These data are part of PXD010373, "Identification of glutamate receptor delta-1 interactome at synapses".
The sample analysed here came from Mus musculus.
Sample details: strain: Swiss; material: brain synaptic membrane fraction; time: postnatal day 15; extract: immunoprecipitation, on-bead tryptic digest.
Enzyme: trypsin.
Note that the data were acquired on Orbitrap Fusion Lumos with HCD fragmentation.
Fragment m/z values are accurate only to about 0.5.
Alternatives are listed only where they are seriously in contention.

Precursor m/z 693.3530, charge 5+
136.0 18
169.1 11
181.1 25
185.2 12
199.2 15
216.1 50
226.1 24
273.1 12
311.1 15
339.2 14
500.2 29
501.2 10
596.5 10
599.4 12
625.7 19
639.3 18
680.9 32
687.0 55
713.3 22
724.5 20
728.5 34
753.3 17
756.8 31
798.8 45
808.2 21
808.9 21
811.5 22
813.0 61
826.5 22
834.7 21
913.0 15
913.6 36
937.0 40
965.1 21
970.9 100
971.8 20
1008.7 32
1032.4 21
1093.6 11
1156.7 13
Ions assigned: y4 (500.2); y5 +V (599.4); y6 +N (713.3); y7 +L (826.5); y26 3+ (937.0); b2 +SQ (216.1); b3 +G (273.1); b2-NH3 (199.2); y4 iso1 (501.2)
First choice: SQGPALTASQSVHEQPTKGLSGFQEALNVTSHR [90%]
Modifications: none
Calculated monoisotopic mass: 3461.7288 Da
Explained intensity: 21%
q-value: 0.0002
Protein match: Traf2 and NCK-interacting protein kinase (Tnik, P83510)
Protein's organism: Mus musculus
Precursor neutral mass: 3461.729 Da